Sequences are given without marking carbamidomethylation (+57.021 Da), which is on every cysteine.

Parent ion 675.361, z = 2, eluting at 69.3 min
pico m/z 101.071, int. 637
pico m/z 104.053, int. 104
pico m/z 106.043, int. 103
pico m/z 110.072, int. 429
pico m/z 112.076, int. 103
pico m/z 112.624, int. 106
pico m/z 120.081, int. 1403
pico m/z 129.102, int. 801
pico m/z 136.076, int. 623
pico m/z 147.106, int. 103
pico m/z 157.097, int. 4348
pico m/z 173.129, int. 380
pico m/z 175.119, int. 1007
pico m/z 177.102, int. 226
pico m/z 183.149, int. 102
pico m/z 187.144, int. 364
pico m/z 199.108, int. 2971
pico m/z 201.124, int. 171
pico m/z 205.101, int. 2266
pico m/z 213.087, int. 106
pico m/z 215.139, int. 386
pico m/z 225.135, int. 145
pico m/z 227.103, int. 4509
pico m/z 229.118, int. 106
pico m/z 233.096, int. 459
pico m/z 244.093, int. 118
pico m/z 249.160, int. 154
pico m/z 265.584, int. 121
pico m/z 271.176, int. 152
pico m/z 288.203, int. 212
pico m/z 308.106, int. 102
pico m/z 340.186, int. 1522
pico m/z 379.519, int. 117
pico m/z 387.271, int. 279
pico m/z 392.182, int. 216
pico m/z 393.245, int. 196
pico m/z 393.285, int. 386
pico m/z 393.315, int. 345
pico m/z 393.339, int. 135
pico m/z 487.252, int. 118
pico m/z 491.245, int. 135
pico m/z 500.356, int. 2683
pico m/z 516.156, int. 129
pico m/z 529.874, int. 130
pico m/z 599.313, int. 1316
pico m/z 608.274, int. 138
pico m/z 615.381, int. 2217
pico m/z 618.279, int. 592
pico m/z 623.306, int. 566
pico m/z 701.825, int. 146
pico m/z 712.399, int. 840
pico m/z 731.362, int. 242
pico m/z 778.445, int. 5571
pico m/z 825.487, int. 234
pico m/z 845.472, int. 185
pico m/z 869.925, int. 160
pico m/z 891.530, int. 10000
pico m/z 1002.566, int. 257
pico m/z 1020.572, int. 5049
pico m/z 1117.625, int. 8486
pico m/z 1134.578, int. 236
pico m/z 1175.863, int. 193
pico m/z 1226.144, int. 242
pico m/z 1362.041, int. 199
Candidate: TMPELYDLVLR (99%)
PTMs: none
Molecular formula: C61H100N14O18S
Theoretical neutral mass: 1348.7061 Da
Matched intensity: 75%
Backbone bonds with an ion: 9 of 10
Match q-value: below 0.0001
Source protein: alpha-L-fucosidase (A0A3Q0KP50)
Residues: 211-221
Taxon: Schistosoma mansoni
Precursor neutral mass: 1348.707 Da
What each peak is: [(891.53, "y(7)"), (1117.63, "y(9)"), (778.45, "y(6)"), (1020.57, "y(8)"), (227.10, "int(PE)"), (199.11, "int(PE-CO)"), (500.36, "y(4)"), (205.10, "a(2)"), (615.38, "y(5)"), (340.19, "int(PEL)"), (175.12, "y(1)"), (136.08, "imm Y"), (618.28, "int(PELYD)"), (233.10, "b(2)"), (387.27, "y(3)"), (1002.57, "y(8)-H2O"), (731.36, "int(PELYDL)"), (392.18, "int(LYD)"), (288.20, "y(2)"), (201.12, "int(DL-CO)"), (271.18, "y(2)-NH3"), (229.12, "int(DL)"), (104.05, "imm M")]

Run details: Sample from Schistosoma mansoni. Sample details: material: esophageal fragment; time: adult, 45 days after mouse infection. The proteins were cleaved with trypsin.